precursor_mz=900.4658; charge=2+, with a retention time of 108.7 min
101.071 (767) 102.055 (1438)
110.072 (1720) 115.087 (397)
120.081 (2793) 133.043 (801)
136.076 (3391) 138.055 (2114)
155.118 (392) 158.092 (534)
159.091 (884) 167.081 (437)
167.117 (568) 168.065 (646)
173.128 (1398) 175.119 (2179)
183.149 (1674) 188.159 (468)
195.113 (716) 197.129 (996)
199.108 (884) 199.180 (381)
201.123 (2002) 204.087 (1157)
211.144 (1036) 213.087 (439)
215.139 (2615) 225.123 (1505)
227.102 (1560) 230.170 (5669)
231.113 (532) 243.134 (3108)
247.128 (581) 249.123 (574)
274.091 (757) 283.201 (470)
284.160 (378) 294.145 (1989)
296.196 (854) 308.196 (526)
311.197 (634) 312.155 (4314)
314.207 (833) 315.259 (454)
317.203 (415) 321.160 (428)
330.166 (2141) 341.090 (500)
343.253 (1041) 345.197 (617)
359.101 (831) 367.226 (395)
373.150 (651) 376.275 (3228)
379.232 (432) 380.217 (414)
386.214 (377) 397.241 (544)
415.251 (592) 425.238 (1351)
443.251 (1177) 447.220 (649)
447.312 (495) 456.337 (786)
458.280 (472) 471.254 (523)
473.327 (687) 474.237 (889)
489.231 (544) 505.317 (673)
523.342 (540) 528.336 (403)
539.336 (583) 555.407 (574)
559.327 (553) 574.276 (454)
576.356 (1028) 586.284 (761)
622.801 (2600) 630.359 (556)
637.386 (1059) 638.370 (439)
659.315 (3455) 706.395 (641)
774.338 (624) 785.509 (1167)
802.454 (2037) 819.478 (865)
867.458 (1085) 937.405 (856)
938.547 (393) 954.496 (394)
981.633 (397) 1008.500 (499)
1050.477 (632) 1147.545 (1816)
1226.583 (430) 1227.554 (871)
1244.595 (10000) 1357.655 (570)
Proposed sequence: ELSLLPPLYDYSAYR, probability 0.99
PTMs: none
Chemical formula: C85H126N18O25
Monoisotopic mass: 1798.9142 Da
Precursor error: +1.6 ppm
Explained intensity: 50%
Neutral mass: 1798.917 Da
Order not fixed by the main ion series: E1-L2, Y11-Y14
Annotated peaks:
102.055,a1+
136.076,immonium Y
158.092,y1-NH3+
167.117,int(PP-CO)
173.128,int(LS-CO)
175.119,y1+
183.149,int(LP-CO)
195.113,int(PP)
201.123,int(LS)
211.144,int(LP)
215.139,a2+
225.123,b2-H2O+
243.134,b2+
296.196,int(LSL-H2O)
308.196,int(LPP)
312.155,b3-H2O+
314.207,int(LSL)
321.160,y2-NH3+
330.166,b3+
425.238,b4-H2O+
443.251,b4+
489.231,int(PLYD)
574.276,y9++
586.284,int(PPLYD)
622.801,y10++
659.315,y5+
774.338,y6+
937.405,y7+
1050.477,y8+
1147.545,y9+
1226.583,y10-H2O+
1227.554,y10-NH3+
1244.595,y10+

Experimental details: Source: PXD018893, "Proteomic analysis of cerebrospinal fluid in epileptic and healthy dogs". The sample comes from Canis lupus familiaris. Conditions of this sample: material: cerebrospinal fluid. The digest was prepared with trypsin. The mass spectrometer used for acquisition was Q Exactive Plus.